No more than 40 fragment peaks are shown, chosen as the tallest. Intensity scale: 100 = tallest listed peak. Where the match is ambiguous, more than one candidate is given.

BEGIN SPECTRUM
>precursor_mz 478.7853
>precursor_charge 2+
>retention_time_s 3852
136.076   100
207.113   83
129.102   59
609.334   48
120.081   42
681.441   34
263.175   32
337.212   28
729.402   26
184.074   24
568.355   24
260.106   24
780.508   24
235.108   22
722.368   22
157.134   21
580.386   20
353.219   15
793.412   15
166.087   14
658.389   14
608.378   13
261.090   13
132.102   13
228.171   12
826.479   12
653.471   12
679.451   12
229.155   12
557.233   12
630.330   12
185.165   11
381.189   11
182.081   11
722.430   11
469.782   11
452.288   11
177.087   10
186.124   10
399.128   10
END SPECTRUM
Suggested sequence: VKVPVGVQM (confidence 0.90)
Modifications: none
Chemical formula: C43H77N11O11S
Mass error: +3.7 ppm
Explained intensity: 14%
Cleavages seen: 4 of 8
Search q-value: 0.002
From protein: Embigin (EMB, Q6PCB8)
Organism: Homo sapiens
Precursor neutral mass: 955.556 Da
Order taken from the database: V1-K2, P4-G6, Q8-M9
Labelled peaks:
m/z 630.330: y6
m/z 729.402: y7
m/z 228.171: b2
m/z 580.386: b6
m/z 679.451: b7
m/z 260.106: y2-H2O
m/z 261.090: y2-NH3
m/z 469.782: precursor-H2O++

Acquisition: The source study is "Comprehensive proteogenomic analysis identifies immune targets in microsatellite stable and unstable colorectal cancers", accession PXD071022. Organism: Homo sapiens. Sample conditions: material: primary tumor tissue (colon); clinical group: colorectal adenocarcinoma; extract: HLA class I peptides (W6/32 immunoprecipitation). The peptides went into the measurement without being digested by a protease. Note that the instrument was Orbitrap Ascend.